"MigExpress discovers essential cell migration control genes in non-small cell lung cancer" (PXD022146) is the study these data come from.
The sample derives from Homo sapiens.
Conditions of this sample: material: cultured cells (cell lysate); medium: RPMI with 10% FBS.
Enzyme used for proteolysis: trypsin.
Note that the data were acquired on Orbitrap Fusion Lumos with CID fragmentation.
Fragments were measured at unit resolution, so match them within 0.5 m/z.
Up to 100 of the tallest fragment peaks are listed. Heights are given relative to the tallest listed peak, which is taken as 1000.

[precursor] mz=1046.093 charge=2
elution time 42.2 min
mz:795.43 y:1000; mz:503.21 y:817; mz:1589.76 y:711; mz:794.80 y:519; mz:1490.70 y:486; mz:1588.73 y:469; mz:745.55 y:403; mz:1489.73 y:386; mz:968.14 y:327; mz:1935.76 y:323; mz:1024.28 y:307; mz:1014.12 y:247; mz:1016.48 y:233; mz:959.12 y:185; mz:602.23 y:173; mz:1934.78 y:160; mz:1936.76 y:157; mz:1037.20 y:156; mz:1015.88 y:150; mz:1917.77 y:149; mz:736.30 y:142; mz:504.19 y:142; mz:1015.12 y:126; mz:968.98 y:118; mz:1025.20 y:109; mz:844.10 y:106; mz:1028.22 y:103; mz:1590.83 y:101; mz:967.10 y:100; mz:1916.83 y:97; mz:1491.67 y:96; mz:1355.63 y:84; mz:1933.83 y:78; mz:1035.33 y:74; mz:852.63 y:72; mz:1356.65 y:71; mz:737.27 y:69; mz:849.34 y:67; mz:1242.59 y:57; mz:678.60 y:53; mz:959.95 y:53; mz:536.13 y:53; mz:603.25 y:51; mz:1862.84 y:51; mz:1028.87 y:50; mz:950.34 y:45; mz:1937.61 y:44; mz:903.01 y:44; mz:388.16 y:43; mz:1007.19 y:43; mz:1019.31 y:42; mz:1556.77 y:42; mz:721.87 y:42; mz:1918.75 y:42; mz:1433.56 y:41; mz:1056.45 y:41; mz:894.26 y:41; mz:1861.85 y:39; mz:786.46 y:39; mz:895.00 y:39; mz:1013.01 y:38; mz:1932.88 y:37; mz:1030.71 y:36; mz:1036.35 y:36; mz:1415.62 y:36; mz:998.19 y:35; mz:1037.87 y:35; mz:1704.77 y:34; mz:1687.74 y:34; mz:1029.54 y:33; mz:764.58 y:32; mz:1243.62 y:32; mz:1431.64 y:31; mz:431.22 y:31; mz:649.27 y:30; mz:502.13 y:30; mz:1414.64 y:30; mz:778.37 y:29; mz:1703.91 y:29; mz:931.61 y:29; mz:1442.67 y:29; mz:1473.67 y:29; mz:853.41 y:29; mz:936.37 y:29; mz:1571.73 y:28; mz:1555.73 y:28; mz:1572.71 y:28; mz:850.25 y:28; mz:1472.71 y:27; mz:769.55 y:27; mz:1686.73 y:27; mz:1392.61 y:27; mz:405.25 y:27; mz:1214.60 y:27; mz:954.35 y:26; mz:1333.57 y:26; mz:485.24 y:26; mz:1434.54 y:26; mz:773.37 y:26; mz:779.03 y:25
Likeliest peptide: [TMT6plex]-GTDVPK[TMT6plex]WISIMTER
Estimated probability: 99%
Share of listed intensity explained: 45%
Cleavages seen: 12 of 13
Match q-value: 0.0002
Observed mass: 2090.171 Da
Order taken from the database: T12-E13
Annotation:
- y11++, 795.43
- b3, 503.21
- y11, 1588.73
- y10++, 745.55
- y10, 1489.73
- b13++, 959.12
- b4, 602.23
- parent-H2O++, 1037.20
- y6, 736.30
- b3 iso1, 504.19
- b11++, 844.10
- b13, 1916.83
- b8, 1355.63
- b8 iso1, 1356.65
- y6 iso1, 737.27
- y7, 849.34
- b7, 1242.59
- y4, 536.13
- b4 iso1, 603.25
- y13++, 903.01
- b2, 388.16
- b6, 1056.45
- y12 iso1, 1704.77
- b7 iso1, 1243.62
- y5, 649.27
- y12, 1703.91
- b9, 1442.67
- y10-NH3 iso1, 1473.67
- y11-NH3, 1571.73
- b10, 1555.73
- y11-NH3 iso1, 1572.71
- y7 iso1, 850.25
- y10-NH3, 1472.71
- y9, 1392.61
- y3, 405.25
- a7, 1214.60
- b3-H2O, 485.24